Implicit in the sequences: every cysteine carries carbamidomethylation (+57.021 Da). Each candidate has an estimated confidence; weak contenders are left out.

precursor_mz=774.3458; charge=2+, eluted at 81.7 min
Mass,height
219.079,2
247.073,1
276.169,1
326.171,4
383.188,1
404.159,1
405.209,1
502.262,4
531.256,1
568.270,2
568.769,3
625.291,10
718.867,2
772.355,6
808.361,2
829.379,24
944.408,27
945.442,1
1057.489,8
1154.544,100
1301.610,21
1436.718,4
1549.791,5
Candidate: DMFPLDGFGYETR, probability 0.99
Chemical formula: C70H98N16O22S | Precursor mass error: +0.5 ppm | Matched intensity: 91% | Order not shown by the fragments: D1-M2, T12-R13
Assignments:
1154.544  y10+
944.408  y8+
829.379  y7+
1301.610  y11+
625.291  y5+
1057.489  y9+
772.355  y6+
326.171  int PLD
568.769  y10-H2O++
219.079  a2+
568.270  y4+
405.209  y3+
383.188  int PLDG
247.073  b2+
276.169  y2+

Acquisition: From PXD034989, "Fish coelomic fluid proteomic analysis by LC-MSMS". Protein digestion was performed with trypsin. Measurements were performed with timsTOF Pro as the instrument.